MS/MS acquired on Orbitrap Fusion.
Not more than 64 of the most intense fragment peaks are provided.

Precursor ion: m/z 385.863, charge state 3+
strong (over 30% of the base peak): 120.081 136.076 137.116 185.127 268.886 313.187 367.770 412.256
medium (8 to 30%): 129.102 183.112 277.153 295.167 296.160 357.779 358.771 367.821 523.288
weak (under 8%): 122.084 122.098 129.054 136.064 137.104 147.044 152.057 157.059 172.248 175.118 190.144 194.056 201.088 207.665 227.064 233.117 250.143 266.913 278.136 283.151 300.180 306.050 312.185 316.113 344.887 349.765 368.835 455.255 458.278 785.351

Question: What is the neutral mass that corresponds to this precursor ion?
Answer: M = (m/z − 1.00728) × 3 = 1154.567 Da.

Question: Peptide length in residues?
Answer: 9 residues in total.

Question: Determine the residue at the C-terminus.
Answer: Arginine, symbol R.

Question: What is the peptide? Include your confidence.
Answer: YK[Label:13C(6)15N(2)]AEDEVQR[Label:13C(6)15N(4)] [near certain]

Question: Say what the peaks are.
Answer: imm(Y) = 136.076, y1 = 185.127, b2-NH3 = 283.151, y2-NH3 = 296.160, b2 = 300.180, y2 = 313.187, AED internal = 316.113, y3 = 412.256, y4-H2O = 523.288, y6 = 785.351

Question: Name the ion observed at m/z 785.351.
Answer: The signal at m/z 785.351 is annotated y6: the last 6 residues (EDEVQR), charge 1+.

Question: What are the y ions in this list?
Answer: y1, y2, y3 and y6.